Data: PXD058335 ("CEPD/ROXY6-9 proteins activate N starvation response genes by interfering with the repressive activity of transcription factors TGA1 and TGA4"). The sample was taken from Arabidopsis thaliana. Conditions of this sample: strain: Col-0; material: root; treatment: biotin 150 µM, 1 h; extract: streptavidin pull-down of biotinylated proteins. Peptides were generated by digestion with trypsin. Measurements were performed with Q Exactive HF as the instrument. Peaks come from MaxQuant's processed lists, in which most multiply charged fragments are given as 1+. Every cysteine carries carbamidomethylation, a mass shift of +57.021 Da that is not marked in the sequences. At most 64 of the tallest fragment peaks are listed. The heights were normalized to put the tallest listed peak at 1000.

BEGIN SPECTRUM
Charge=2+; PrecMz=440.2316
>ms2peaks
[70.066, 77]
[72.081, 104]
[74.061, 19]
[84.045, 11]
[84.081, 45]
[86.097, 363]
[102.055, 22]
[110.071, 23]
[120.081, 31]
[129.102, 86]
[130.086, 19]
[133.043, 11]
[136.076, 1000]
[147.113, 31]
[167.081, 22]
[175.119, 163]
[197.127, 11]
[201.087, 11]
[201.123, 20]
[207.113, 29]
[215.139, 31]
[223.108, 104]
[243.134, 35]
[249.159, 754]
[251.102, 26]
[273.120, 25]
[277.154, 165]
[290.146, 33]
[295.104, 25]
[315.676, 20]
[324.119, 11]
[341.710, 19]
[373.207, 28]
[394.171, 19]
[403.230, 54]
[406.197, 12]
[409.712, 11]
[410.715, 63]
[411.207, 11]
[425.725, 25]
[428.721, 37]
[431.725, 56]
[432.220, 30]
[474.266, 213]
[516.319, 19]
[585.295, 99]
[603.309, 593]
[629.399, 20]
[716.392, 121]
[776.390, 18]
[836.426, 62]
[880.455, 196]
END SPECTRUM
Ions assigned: 175.119 y(1) +R, 290.146 y(2) +D, 403.230 y(3) +L, 474.266 y(4) +A, 603.309 y(5) +E, 716.392 y(6) +L, 277.154 b(2) +YL, 406.197 b(3) +E, 273.120 y(2)-NH3, 585.295 y(5)-H2O, 249.159 a(2), 201.087 int. EA, 215.139 int. LE-CO, 243.134 int. LE, 84.045 Imm-E-H2O, 86.097 Imm-L/I, 102.055 Imm-E, 136.076 Imm-Y
Proposed sequence: YLEALDR
Reliability: near certain
PTMs: none
Elemental formula: C39H62N10O13
Calculated mass: 878.4498 Da
Precursor mass error: -1.3 ppm
Matched intensity: 74%